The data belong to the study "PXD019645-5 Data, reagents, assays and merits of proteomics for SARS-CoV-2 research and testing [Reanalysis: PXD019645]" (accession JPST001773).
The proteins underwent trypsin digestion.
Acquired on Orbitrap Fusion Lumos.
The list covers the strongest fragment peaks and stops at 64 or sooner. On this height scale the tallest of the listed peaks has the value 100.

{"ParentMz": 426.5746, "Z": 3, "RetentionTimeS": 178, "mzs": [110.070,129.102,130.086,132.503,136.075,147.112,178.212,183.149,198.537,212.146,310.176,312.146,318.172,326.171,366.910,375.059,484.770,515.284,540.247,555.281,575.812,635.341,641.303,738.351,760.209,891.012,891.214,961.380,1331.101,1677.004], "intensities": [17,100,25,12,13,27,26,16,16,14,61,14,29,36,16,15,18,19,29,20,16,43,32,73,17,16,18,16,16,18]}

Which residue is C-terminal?
K = lysine.

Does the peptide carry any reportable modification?
Nope.

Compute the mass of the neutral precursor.
M = (m/z − 1.00728) × 3 = 1276.702 Da.

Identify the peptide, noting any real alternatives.
KKEEKPLDYK
Probability: 0.99

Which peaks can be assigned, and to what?
129.10 is b2²⁺, 130.09 is y1-NH3, 136.08 is imm(Y), 147.11 is y1, 310.18 is y2, 318.17 is y5²⁺, 326.17 is int PLD, 484.77 is b8²⁺, 515.28 is b4, 635.34 is y5